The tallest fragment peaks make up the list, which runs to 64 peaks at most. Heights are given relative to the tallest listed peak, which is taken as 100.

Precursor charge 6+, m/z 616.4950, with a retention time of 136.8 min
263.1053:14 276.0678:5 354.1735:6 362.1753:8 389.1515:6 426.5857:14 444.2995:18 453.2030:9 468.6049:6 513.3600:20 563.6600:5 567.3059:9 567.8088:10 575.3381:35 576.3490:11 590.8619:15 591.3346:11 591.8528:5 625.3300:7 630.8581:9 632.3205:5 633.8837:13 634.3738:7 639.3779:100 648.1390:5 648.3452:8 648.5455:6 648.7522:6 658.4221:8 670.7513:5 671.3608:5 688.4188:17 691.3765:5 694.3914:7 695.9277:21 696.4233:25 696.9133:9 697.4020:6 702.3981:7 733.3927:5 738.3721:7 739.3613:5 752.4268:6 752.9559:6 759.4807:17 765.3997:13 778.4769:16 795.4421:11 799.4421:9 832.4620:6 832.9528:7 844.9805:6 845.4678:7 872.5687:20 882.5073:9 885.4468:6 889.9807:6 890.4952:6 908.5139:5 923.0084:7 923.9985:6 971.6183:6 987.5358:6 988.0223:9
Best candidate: NETLDATHLAEFHQIEGVVADHGLTLGHLMGVLR, 0.90
Elemental formula: C162H257N47O50S; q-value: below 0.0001; Protein: Phenylalanine--tRNA ligase alpha subunit (FARSA, Q9Y285); Protein positions: 359-392; Measured neutral mass: 3692.926 Da; Residues the ladder does not order: N1-I15, G17-V18, A20-D21, G23-L26, G27-H28, G31-R34
Fragment ions: 444.2995 is y4+ | 468.6049 is y13+++ | 563.6600 is y16+++ | 575.3381 is y5+ | 633.8837 is y12++ | 688.4188 is y6+ | 702.3981 is y13++ | 795.4421 is y15++ | 844.9805 is y16++ | 882.5073 is y8+ | 923.0084 is y18++ | 987.5358 is y19++

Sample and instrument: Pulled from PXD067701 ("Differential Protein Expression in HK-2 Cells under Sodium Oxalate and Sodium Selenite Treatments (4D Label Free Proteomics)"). The sample originates from Homo sapiens. Sample details: strain: HK-2; material: cells. Proteins were proteolysed with trypsin. How were the spectra acquired? On Q Exactive, using HCD.